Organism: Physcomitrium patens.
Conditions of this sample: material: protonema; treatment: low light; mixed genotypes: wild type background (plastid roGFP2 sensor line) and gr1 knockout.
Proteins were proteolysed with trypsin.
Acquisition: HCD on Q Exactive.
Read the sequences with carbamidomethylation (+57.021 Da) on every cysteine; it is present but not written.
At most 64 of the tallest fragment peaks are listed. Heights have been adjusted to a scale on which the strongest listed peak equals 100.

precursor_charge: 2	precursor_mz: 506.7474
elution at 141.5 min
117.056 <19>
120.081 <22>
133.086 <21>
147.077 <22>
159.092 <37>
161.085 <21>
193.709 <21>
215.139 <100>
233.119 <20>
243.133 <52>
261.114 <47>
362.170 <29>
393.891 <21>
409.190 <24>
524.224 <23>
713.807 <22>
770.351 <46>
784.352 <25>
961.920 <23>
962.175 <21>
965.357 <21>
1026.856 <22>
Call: LEFVDMMK
Match probability: 0.90
PTMs: none | Chemical formula: C45H73N9O13S2 | Theoretical neutral mass: 1011.4769 Da | Matched intensity: 45% | Cleavages seen: 3 of 7 | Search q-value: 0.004 | Observed mass: 1011.480 Da | Stretches of unproven order: L1-E2, F3-V4, M6-K8
Annotated peaks:
  120.081 imm F
  215.139 a2
  243.133 b2
  362.170 int. FVD
  409.190 y3
  524.224 y4
  770.351 y6